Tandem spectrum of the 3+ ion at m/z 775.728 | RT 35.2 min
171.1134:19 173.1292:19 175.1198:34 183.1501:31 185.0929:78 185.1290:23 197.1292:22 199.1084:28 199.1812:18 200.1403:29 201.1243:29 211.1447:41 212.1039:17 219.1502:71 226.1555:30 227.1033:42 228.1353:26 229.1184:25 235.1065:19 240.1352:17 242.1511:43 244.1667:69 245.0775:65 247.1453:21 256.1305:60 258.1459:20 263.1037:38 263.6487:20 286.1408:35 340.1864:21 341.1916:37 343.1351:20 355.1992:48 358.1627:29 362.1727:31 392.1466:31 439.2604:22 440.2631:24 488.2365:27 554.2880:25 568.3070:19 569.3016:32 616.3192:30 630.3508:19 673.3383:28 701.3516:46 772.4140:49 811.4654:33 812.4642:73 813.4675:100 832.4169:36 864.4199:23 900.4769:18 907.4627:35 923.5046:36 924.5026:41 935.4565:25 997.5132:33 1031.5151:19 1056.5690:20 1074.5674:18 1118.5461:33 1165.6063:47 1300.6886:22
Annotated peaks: b2-H2O+ 185.0929, b3-H2O+ 256.1305, y3+ 341.1916, y5+ 616.3192, y7+ 772.4140, y9+ 1031.5151, y10+ 1118.5461
Hits:
* TTAIGIDLGTTYSC(+57.02)VGVFQHGK (60%)
Observed mass: 2324.162 Da

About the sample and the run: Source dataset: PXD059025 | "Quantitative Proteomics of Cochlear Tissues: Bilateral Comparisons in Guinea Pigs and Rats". Organisms in this study: Rattus norvegicus and Cavia porcellus. Experimental condition: run type: fraction series; material: cochlea (whole tissue); health: healthy; extract: SDS-PAGE in-gel trypsin digest; fraction: gel slice 4. Protease for the digest: trypsin. Recorded with HCD fragmentation (instrument: Q Exactive).